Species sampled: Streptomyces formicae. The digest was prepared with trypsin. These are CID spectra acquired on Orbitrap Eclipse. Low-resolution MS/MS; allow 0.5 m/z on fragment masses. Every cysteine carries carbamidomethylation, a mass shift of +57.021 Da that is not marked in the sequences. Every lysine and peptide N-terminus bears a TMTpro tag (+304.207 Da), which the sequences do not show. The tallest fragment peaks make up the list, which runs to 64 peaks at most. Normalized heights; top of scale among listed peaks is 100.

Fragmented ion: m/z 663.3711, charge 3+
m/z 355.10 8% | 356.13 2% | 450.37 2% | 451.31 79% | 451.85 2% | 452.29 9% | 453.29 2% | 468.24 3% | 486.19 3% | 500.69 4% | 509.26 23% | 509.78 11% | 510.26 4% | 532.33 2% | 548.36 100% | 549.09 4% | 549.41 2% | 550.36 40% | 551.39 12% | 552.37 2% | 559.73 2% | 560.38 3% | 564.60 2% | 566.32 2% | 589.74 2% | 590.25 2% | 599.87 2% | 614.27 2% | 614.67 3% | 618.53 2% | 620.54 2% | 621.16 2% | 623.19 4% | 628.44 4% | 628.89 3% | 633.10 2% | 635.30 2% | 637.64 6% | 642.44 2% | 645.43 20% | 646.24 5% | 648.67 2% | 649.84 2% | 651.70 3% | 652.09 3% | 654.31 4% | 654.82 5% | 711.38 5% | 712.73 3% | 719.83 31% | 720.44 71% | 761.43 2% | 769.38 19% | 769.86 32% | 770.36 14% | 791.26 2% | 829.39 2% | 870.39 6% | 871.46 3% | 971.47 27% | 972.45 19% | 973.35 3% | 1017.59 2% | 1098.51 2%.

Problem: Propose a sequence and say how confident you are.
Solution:
* YDTWTPEQLVK [99%]

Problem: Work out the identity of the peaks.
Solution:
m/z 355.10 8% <none> | 356.13 2% <none> | 450.37 2% <none> | 451.31 79% <y1> | 451.85 2% <none> | 452.29 9% <none> | 453.29 2% <none> | 468.24 3% <b1> | 486.19 3% <b5 2+> | 500.69 4% <none> | 509.26 23% <y6 2+> | 509.78 11% <none> | 510.26 4% <none> | 532.33 2% <none> | 548.36 100% <none> | 549.09 4% <none> | 549.41 2% <none> | 550.36 40% <y2> | 551.39 12% <y2 iso1> | 552.37 2% <none> | 559.73 2% <y7 2+> | 560.38 3% <none> | 564.60 2% <none> | 566.32 2% <none> | 589.74 2% <none> | 590.25 2% <none> | 599.87 2% <none> | 614.27 2% <none> | 614.67 3% <none> | 618.53 2% <none> | 620.54 2% <none> | 621.16 2% <none> | 623.19 4% <none> | 628.44 4% <none> | 628.89 3% <none> | 633.10 2% <none> | 635.30 2% <none> | 637.64 6% <none> | 642.44 2% <none> | 645.43 20% <y3-H2O> | 646.24 5% <y3-H2O iso1> | 648.67 2% <none> | 649.84 2% <none> | 651.70 3% <none> | 652.09 3% <none> | 654.31 4% <none> | 654.82 5% <none> | 711.38 5% <none> | 712.73 3% <none> | 719.83 31% <b9 2+> | 720.44 71% <none> | 761.43 2% <none> | 769.38 19% <none> | 769.86 32% <b10 2+> | 770.36 14% <none> | 791.26 2% <none> | 829.39 2% <none> | 870.39 6% <b4> | 871.46 3% <b4 iso1> | 971.47 27% <b5> | 972.45 19% <b5 iso1> | 973.35 3% <none> | 1017.59 2% <y6> | 1098.51 2% <none>.

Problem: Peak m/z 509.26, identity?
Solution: The identity of the m/z 509.26 peak is y6 2+: the last 6 residues (PEQLVK), charge 2+.

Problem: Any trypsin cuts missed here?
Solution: None.

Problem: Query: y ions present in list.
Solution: y1, y2, y6 and y7.

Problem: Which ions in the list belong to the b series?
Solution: b1, b4, b5, b9 and b10.